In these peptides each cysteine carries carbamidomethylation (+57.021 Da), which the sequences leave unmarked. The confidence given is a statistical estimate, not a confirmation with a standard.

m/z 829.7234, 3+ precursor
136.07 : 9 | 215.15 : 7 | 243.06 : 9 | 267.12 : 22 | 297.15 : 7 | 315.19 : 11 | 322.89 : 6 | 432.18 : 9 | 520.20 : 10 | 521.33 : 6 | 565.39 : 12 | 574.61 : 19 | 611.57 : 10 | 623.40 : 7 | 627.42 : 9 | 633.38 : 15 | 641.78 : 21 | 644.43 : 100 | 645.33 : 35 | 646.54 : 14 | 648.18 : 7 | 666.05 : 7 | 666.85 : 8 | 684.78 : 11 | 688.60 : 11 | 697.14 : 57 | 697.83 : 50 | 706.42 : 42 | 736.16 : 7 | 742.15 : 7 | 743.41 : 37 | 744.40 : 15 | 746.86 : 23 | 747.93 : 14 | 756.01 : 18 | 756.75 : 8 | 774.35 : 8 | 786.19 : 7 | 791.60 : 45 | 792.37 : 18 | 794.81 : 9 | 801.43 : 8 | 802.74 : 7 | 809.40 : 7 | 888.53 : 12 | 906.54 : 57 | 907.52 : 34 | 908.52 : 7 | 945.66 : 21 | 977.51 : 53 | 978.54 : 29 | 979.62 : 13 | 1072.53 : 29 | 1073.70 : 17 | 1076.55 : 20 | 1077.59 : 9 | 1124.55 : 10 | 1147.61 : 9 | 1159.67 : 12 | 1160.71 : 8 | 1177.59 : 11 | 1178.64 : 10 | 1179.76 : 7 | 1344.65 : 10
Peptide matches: {"[+27.9949]-THIQDNHDGTYTVAYVPDVTGR": "75%", "none of these": "25%"}
Observed mass: 2486.148 Da
Identified fragments: Imm-Y (136.07); y2-NH3+ (215.15); b2+ (267.12); y3-H2O+ (315.19); y6++ (322.89); y4+ (432.18); b5+ (623.40); y6+ (644.43); y6+ isotope (645.33); b12++ (706.42); y7+ (743.41); y7+ isotope (744.40); b13++ (756.01); b14++ (791.60); y8-H2O+ (888.53); y8+ (906.54); y8+ isotope (907.52); y9+ (977.51); y9+ isotope (978.54); y10+ (1076.55); y10+ isotope (1077.59); b10+ (1147.61); y11+ (1177.59); y11+ isotope (1178.64)

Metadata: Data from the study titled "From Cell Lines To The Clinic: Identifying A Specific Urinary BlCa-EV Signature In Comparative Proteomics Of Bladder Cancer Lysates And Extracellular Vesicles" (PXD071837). Species sampled: Homo sapiens. The proteins were cleaved with trypsin. Data were collected with HCD fragmentation on Orbitrap Eclipse. Fragments were measured at unit resolution, so match them within 0.5 m/z.